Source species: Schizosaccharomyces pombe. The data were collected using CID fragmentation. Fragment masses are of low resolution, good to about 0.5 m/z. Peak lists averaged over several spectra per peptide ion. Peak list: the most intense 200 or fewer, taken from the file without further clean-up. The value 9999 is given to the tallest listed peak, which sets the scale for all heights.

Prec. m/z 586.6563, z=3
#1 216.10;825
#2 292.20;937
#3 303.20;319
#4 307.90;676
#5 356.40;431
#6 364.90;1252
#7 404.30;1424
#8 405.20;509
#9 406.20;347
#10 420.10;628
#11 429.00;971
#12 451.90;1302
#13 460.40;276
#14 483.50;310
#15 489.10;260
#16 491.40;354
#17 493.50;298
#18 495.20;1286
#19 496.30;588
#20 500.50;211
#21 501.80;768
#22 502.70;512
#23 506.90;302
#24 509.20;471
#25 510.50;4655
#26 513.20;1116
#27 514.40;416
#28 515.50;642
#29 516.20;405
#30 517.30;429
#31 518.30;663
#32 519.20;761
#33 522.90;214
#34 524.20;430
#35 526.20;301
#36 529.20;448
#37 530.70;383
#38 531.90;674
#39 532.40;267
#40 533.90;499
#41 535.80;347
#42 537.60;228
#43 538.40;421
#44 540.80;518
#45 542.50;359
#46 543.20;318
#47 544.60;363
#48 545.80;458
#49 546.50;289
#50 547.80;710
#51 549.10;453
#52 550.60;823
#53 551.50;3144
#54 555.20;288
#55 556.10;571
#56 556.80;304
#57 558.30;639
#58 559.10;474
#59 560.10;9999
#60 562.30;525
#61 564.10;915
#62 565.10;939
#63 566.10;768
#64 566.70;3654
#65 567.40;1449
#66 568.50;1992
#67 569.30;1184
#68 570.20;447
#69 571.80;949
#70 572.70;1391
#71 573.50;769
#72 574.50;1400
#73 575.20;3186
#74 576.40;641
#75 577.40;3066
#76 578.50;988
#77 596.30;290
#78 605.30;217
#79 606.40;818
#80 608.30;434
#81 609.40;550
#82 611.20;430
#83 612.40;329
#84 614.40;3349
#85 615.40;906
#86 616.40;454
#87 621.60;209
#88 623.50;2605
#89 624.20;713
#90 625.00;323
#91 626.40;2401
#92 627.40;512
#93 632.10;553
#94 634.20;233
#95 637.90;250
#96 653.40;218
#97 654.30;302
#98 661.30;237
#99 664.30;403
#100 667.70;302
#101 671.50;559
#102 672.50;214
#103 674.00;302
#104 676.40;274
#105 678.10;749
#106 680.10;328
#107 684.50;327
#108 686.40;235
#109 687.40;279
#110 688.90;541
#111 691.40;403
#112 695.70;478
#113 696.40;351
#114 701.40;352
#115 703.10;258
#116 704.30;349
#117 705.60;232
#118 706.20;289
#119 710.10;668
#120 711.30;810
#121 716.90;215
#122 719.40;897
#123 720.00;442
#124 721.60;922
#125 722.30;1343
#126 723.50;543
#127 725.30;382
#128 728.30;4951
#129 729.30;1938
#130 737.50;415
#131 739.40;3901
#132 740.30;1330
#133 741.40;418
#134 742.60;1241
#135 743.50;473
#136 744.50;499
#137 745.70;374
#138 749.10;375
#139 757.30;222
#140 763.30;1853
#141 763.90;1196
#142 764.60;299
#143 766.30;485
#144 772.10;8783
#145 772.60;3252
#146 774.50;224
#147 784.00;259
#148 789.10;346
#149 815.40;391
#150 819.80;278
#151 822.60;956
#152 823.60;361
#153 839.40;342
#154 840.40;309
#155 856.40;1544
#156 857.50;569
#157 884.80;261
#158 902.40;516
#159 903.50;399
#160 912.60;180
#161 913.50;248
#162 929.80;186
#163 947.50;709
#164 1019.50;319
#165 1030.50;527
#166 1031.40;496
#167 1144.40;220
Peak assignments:
mz,ion
216.10,b2
303.20,y2
364.90,y6(2+)
404.30,y3
405.20,y3 isotope
429.00,y7(2+)
451.90,b8(2+)
495.20,b5-18
510.50,y8(2+)
513.20,b5
517.30,y4
566.70,y9(2+)
572.70,b10(2+)
614.40,y5
615.40,y5 isotope
623.50,y10(2+)
626.40,b6
627.40,b6 isotope
711.30,y6-17
719.40,b13-18(2+)
728.30,y6 or b13(2+)
739.40,b7
740.30,b7 isotope
772.10,y13(2+)
856.40,y7
857.50,y7 isotope
902.40,b8
1019.50,y8
1030.50,b9
Call: TNPSILLYQNPLTQR, probability 99%
Calculated monoisotopic mass: 1756.9472 Da | Bonds covered: 10 of 14 | Protein's organism: Schizosaccharomyces pombe | Residues the ladder does not order: T1-N2, P3-I5, Q14-R15